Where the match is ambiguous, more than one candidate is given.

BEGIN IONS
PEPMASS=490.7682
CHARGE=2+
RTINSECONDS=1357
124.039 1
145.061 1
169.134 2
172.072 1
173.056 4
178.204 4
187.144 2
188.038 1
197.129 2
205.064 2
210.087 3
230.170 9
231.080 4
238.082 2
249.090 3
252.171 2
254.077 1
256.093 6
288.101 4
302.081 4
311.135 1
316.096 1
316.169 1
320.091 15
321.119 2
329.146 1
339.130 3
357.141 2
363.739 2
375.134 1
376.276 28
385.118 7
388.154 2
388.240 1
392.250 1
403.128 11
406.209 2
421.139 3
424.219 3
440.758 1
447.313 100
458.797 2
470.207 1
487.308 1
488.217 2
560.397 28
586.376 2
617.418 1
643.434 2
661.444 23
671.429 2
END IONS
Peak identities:
- 376.276: y1
- 447.313: y2
- 560.397: y3
- 661.444: y4
- 173.056: b2
- 320.091: b3
- 421.139: b4
- 643.434: y4-H2O
- 256.093: b3-CH4SO
- 302.081: b3-H2O
- 357.141: b4-CH4SO
- 403.128: b4-H2O
- 145.061: a2
- 205.064: internal GM(ox)
- 231.080: internal M(ox)T-H2O
- 249.090: internal M(ox)T
- 230.170: intact tag
Candidates: {"DGM(ox)TIAK(tmt)": 0.98}
Molecular formula: C38[13C]4H74N9[15N]O14S; Monoisotopic mass: 979.5211 Da; Intensity explained: 79%

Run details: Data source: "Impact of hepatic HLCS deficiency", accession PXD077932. The sample was sourced from Mus musculus. Recorded for this sample: run type: fraction series; material: liver; genotype: Hlcs floxed; time: 24 h fasted; tmt mix: eGFP-injected control and iCre-injected Hlcs liver knockout; fraction: 3. Protease: trypsin. The mass spectrometer used was Orbitrap Fusion Lumos, with HCD as the fragmentation method.